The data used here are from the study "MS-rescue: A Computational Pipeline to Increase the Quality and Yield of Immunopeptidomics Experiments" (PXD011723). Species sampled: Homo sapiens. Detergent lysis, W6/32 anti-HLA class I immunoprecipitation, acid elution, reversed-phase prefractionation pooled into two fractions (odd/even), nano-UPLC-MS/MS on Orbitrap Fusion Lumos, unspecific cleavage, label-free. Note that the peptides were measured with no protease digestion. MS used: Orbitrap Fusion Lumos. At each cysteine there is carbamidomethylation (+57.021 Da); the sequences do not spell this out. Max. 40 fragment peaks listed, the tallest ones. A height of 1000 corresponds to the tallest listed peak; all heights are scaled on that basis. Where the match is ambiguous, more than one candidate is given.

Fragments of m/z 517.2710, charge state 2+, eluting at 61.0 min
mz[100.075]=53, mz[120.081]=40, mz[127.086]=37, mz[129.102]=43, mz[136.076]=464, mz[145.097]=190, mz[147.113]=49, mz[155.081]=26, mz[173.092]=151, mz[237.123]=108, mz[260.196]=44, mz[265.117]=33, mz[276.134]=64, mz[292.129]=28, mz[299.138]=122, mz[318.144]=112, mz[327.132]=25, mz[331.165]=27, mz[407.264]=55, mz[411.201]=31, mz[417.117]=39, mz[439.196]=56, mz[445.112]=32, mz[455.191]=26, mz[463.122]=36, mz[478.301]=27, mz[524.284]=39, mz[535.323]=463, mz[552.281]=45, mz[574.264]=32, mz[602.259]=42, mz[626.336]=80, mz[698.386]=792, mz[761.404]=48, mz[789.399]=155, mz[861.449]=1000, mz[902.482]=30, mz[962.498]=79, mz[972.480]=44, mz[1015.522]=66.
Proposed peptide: ATYYGAFIK (0.99)
Formula: C51H72N10O13
Calculated monoisotopic mass: 1032.5280 Da
Error: -0.6 ppm
Explained intensity: 83%
Backbone bonds with an ion: 8 of 8
Residues whose order the peaks leave open: none
Matched peaks:
* 120.081 = immonium F
* 129.102 = y1-H2O
* 136.076 = immonium Y
* 145.097 = a2
* 147.113 = y1
* 155.081 = b2-H2O
* 173.092 = b2
* 237.123 = TY-CO internal
* 260.196 = y2
* 265.117 = TY internal
* 276.134 = GAF internal
* 292.129 = YGA internal
* 299.138 = YY-CO internal
* 318.144 = b3-H2O
* 327.132 = YY internal
* 407.264 = y3
* 439.196 = YGAF internal
* 455.191 = YYGA internal
* 478.301 = y4
* 535.323 = y5
* 698.386 = y6
* 861.449 = y7
* 962.498 = y8